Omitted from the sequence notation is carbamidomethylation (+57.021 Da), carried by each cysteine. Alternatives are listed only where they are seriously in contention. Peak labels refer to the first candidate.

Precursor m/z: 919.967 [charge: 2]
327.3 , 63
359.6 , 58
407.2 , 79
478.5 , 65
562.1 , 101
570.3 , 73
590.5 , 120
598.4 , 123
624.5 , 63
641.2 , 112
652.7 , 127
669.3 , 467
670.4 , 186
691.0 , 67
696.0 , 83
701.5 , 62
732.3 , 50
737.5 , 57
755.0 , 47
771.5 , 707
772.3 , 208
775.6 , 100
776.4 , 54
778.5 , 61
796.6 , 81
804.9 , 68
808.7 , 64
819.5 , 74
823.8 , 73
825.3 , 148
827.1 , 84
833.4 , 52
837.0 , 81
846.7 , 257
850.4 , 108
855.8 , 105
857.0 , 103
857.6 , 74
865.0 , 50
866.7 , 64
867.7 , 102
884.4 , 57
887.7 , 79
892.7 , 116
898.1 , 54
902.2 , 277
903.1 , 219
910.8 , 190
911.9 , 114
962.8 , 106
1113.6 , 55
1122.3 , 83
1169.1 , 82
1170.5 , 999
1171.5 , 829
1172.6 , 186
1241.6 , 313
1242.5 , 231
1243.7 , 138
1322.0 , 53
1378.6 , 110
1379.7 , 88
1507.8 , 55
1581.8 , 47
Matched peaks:
570.3 → a5+
590.5 → y5+
598.4 → b5+
641.2 → a6+
669.3 → b6+
670.4 → b6+ isotope
701.5 → y6-NH3+
771.5 → y14++
775.6 → y7+
884.4 → y16++
910.8 → precursor-H2O++
1170.5 → y11+
1171.5 → y11+ isotope
1241.6 → y12+
1242.5 → y12+ isotope
1378.6 → y13+
1379.7 → y13+ isotope
Peptide: APQ(+0.98)YHAPINAGQTVGWK
ID confidence: fairly high
Explained intensity: 52%
Bonds covered: 7 of 16
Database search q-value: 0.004
Protein's organism: Serendipita vermifera
Order not shown by the fragments: P2-Q3, P7-A10, G11-Q12, T13-K17

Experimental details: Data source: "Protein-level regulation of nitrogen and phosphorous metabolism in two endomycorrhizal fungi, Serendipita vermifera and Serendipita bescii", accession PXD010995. The sample material stems from Serendipita vermifera MAFF 305830. Experimental condition: method: 2D LC-MS/MS, LTQ Orbitrap. Peptides were produced with trypsin as the protease. Fragment m/z values are accurate only to about 0.5.